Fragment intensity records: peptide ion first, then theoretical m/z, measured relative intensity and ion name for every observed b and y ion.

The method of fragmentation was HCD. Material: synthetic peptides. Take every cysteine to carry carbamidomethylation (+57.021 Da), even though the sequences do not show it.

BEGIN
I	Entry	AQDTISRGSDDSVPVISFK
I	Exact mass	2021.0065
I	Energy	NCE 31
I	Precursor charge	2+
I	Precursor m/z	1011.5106
| mass/charge | Abund | Annotation |
| ---: | ---: | ---: |
| 147.113 | 24 | y1+ |
| 200.103 | 6 | b2+ |
| 294.181 | 29 | y2+ |
| 315.130 | 3 | b3+ |
| 381.213 | 60 | y3+ |
| 494.297 | 35 | y4+ |
| 529.262 | 2 | b5+ |
| 617.271 | 7 | b12++ |
| 666.805 | 6 | b13++ |
| 690.419 | 68 | y6+ |
| 715.331 | 10 | b14++ |
| 764.866 | 8 | b15++ |
| 772.395 | 5 | b7+ |
| 821.408 | 2 | b16++ |
| 854.449 | 18 | y16++ |
| 864.924 | 2 | b17++ |
| 876.519 | 7 | y8+ |
| 911.963 | 3 | y17++ |
| 916.448 | 3 | b9+ |
| 991.546 | 6 | y9+ |
| 1031.475 | 22 | b10+ |
| 1146.502 | 32 | b11+ |
| 1233.534 | 19 | b12+ |
| 1250.626 | 2 | y12+ |
| 1332.603 | 100 | b13+ |
| 1429.655 | 2 | b14+ |
| 1493.759 | 3 | y14+ |
| 1528.724 | 26 | b15+ |
| 1641.808 | 22 | b16+ |
| 1728.840 | 7 | b17+ |
| 1875.908 | 2 | b18+ |
END

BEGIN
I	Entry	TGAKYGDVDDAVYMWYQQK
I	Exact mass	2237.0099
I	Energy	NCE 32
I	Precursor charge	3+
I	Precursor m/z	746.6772
| mass/charge | Abund | Annotation |
| ---: | ---: | ---: |
| 147.113 | 16 | y1+ |
| 159.076 | 18 | b2+ |
| 230.114 | 8 | b3+ |
| 275.171 | 23 | y2+ |
| 347.164 | 4 | b7++ |
| 358.208 | 7 | b4+ |
| 376.690 | 5 | y5++ |
| 396.698 | 7 | b8++ |
| 403.230 | 26 | y3+ |
| 442.210 | 4 | y6++ |
| 454.211 | 22 | b9++ |
| 511.725 | 88 | b10++ |
| 521.272 | 11 | b5+ |
| 547.243 | 35 | b11++ |
| 566.293 | 74 | y4+ |
| 578.293 | 9 | b6+ |
| 596.778 | 6 | b12++ |
| 693.320 | 31 | b7+ |
| 752.373 | 100 | y5+ |
| 792.389 | 21 | b8+ |
| 883.413 | 67 | y6+ |
| 907.416 | 14 | b9+ |
| 1022.443 | 35 | b10+ |
| 1046.459 | 85 | b18++ |
| 1046.476 | 85 | y7+ |
| 1093.480 | 62 | b11+ |
| 1145.545 | 15 | y8+ |
| 1192.548 | 38 | b12+ |
| 1486.652 | 4 | b14+ |
END

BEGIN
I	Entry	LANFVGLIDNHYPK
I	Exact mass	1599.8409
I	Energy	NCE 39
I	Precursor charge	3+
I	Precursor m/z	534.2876
| mass/charge | Abund | Annotation |
| ---: | ---: | ---: |
| 147.113 | 89 | y1+ |
| 185.128 | 79 | b2+ |
| 244.166 | 100 | y2+ |
| 299.171 | 32 | b3+ |
| 407.229 | 39 | y3+ |
| 443.725 | 31 | y7++ |
| 528.777 | 29 | y9++ |
| 578.311 | 14 | y10++ |
| 658.331 | 27 | y5+ |
| 773.358 | 37 | y6+ |
| 886.442 | 39 | y7+ |
| 999.526 | 17 | y8+ |
| 1056.547 | 78 | y9+ |
| 1057.568 | 40 | b10+ |
| 1155.616 | 16 | y10+ |
END

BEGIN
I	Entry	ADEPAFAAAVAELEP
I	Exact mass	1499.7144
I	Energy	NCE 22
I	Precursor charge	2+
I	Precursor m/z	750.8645
| mass/charge | Abund | Annotation |
| ---: | ---: | ---: |
| 116.071 | 100 | y1+ |
| 187.071 | 9 | b2+ |
| 245.113 | 12 | y2+ |
| 316.114 | 11 | b3+ |
| 484.204 | 10 | b5+ |
| 558.277 | 9 | y5+ |
| 631.272 | 23 | b6+ |
| 657.345 | 9 | y6+ |
| 702.309 | 22 | b7+ |
| 773.346 | 26 | b8+ |
| 799.420 | 34 | y8+ |
| 844.384 | 15 | b9+ |
| 870.457 | 6 | y9+ |
| 943.452 | 27 | b10+ |
| 1014.489 | 11 | b11+ |
| 1143.532 | 25 | b12+ |
| 1256.616 | 19 | b13+ |
| 1385.658 | 35 | b14+ |
END

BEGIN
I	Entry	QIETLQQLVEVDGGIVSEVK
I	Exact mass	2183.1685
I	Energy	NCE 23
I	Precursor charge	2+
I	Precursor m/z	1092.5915
| mass/charge | Abund | Annotation |
| ---: | ---: | ---: |
| 147.113 | 11 | y1+ |
| 242.150 | 4 | b2+ |
| 246.181 | 5 | y2+ |
| 371.193 | 13 | b3+ |
| 375.224 | 11 | y3+ |
| 462.256 | 39 | y4+ |
| 472.240 | 5 | b4+ |
| 561.324 | 29 | y5+ |
| 585.324 | 17 | b5+ |
| 713.383 | 20 | b6+ |
| 731.430 | 5 | y7+ |
| 788.451 | 32 | y8+ |
| 841.441 | 17 | b7+ |
| 903.478 | 77 | y9+ |
| 954.525 | 27 | b8+ |
| 972.020 | 15 | y18++ |
| 1002.547 | 41 | y10+ |
| 1053.594 | 43 | b9+ |
| 1131.589 | 100 | y11+ |
| 1182.636 | 20 | b10+ |
| 1230.658 | 49 | y12+ |
| 1281.705 | 26 | b11+ |
| 1343.742 | 30 | y13+ |
| 1396.732 | 5 | b12+ |
| 1471.800 | 15 | y14+ |
| 1599.859 | 16 | y15+ |
END

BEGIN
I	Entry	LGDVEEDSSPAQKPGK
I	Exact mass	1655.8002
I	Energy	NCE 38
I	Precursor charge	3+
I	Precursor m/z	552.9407
| mass/charge | Abund | Annotation |
| ---: | ---: | ---: |
| 147.113 | 31 | y1+ |
| 171.113 | 28 | b2+ |
| 204.134 | 16 | y2+ |
| 286.140 | 70 | b3+ |
| 301.187 | 100 | y3+ |
| 363.219 | 67 | y7++ |
| 385.208 | 6 | b4+ |
| 406.735 | 7 | y8++ |
| 429.282 | 40 | y4+ |
| 450.251 | 3 | y9++ |
| 507.764 | 3 | y10++ |
| 514.251 | 7 | b5+ |
| 557.341 | 14 | y5+ |
| 572.286 | 6 | y11++ |
| 628.378 | 24 | y6+ |
| 636.807 | 5 | y12++ |
| 643.293 | 4 | b6+ |
| 686.341 | 2 | y13++ |
| 725.430 | 73 | y7+ |
| 758.320 | 5 | b7+ |
| 772.365 | 4 | y15++ |
| 812.462 | 14 | y8+ |
| 899.495 | 12 | y9+ |
| 1014.521 | 12 | y10+ |
| 1143.564 | 8 | y11+ |
| 1272.607 | 4 | y12+ |
END